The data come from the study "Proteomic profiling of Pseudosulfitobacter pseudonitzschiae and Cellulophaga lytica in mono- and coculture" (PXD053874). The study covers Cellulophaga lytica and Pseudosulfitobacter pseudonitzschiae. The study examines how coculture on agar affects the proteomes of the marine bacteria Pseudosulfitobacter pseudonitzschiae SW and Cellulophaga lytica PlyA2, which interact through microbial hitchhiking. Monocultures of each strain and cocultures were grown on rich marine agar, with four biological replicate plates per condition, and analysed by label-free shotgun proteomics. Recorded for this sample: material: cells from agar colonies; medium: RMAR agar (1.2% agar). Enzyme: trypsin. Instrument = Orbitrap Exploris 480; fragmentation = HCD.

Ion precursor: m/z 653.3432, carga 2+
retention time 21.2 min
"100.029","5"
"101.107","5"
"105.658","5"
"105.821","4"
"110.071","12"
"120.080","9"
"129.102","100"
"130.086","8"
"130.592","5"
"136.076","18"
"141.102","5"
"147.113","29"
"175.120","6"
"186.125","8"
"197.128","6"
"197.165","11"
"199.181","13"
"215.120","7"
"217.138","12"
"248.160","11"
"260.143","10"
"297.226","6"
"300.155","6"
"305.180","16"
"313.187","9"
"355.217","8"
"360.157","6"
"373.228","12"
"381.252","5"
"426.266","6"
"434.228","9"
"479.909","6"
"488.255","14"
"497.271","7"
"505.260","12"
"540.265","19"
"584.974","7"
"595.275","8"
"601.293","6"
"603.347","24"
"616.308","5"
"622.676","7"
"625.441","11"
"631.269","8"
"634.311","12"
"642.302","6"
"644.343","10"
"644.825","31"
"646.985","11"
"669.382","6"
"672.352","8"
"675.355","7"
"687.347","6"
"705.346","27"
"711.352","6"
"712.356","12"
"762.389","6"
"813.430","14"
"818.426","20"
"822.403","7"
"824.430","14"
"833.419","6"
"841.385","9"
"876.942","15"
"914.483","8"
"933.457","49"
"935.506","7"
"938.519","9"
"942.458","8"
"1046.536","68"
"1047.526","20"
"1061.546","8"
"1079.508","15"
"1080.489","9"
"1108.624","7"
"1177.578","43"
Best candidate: KMIDLAEAEGTK
Reliability: high
Modifications: none | Elemental formula: C55H96N14O20S | Calculated monoisotopic mass: 1304.6646 Da | Matched intensity: 51% | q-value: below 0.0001 | Organism: Cellulophaga lytica | Measured neutral mass: 1304.672 Da | Order not shown by the fragments: none
What each peak is: 101.107 is a1, 129.102 is y1-H2O, 130.086 is y1-NH3, 147.113 is y1, 248.160 is y2, 260.143 is b2, 300.155 is int(DLA), 305.180 is y3, 355.217 is b3-H2O, 360.157 is int(MID), 373.228 is b3, 434.228 is y4, 488.255 is b4, 505.260 is y5, 634.311 is y6, 644.343 is p-H2O 2+, 644.825 is p-NH3 2+, 705.346 is y7, 818.426 is y8, 933.457 is y9, 1046.536 is y10, 1177.578 is y11